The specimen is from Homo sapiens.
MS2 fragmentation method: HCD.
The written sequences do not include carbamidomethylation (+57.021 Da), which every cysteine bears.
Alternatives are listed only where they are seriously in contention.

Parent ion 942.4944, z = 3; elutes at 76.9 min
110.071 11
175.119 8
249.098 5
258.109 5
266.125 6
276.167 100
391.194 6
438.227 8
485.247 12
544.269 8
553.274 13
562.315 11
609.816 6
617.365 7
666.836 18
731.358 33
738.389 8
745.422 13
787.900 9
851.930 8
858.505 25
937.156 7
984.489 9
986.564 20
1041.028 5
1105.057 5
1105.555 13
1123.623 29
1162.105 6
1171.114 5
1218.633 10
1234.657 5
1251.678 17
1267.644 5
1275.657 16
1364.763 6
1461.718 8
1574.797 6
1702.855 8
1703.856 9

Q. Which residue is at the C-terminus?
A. R, arginine.

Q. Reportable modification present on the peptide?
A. None.

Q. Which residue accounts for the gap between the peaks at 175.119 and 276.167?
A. The observed gap, 101.048, agrees with the residue mass of threonine (T), 101.048.

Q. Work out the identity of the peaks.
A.
y1: 175.119
y2: 276.167
y3: 391.194
y5: 617.365
y6: 745.422
y7: 858.505
y8: 986.564
y9: 1123.623
y9++: 562.315
y10: 1251.678
y11: 1364.763
y20++: 1171.114
b3: 258.109
b5: 485.247
b8: 738.389
b9++: 438.227
b11++: 553.274
b12: 1218.633
b12++: 609.816
b13++: 666.836
b14: 1461.718
b14++: 731.358
b15: 1574.797
b15++: 787.900
b16: 1702.855
b16++: 851.930
b18++: 984.489
b19++: 1041.028
b20++: 1105.057
b23++: 1275.657
y10-NH3: 1234.657
y20-H2O++: 1162.105
b11-H2O++: 544.269
int(QH): 266.125
imm(H): 110.071
b20++ isotope: 1105.555
b16 isotope: 1703.856

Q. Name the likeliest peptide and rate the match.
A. DAAARPGVHETLNEIQHQLQLLDTR
Confidence: 0.99
Runners-up: none

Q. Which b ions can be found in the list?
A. b3, b5, b8, b9, b11, b12, b13, b14, b15, b16, b18, b19, b20 and b23.

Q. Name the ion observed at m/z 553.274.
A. The peak at m/z 553.274 comes from b11++, that is, the first 11 residues (DAAARPGVHET), charge 2+.

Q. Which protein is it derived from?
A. EMILIN-1 (EMILIN1, Q9Y6C2), residues 226 to 250.